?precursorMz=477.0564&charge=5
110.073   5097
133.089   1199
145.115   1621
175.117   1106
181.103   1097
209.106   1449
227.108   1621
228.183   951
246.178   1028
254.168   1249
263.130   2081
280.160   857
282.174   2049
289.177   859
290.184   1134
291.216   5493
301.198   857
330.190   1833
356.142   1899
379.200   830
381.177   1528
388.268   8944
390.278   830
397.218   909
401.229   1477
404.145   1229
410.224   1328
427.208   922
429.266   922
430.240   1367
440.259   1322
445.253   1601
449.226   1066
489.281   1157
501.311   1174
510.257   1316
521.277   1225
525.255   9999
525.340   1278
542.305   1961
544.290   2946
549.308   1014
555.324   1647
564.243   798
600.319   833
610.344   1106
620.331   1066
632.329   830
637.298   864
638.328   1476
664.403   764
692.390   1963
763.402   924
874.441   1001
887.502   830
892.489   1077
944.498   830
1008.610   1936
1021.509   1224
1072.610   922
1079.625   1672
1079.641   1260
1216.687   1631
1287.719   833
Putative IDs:
#1 [iTRAQ4plex]-HAGDLTPEEAHAVLRDHPK[iTRAQ4plex], 0.99
Mods: an iTRAQ 4-plex tag on the N-terminus and an iTRAQ 4-plex tag on K19; Calculated monoisotopic mass: 2380.2491 Da; Precursor error: -1.5 ppm; Bonds covered: 9 of 18; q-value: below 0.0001
Annotated peaks: 291.216 y1, 388.268 y2, 1008.610 y7, 1079.641 y8, 1216.687 y9, 1287.719 y10, 410.224 b3, 525.255 b4, 263.130 b4++, 638.328 b5, 620.331 b5-H2O, 610.344 a5, 356.142 int. PEE, 564.243 int. PEEAH, 110.073 imm. H

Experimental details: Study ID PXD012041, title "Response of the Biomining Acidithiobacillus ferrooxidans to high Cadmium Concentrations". The sample originates from Acidithiobacillus ferrooxidans ATCC 53993. The sample: strain: ATCC 53993; material: cells; itraq mix: control (114), adapted to 100 mM CdSO4 (115), 60 min shock in 75 mM CdSO4 (116). Proteins were proteolysed with trypsin. Which instrument? TripleTOF 5600.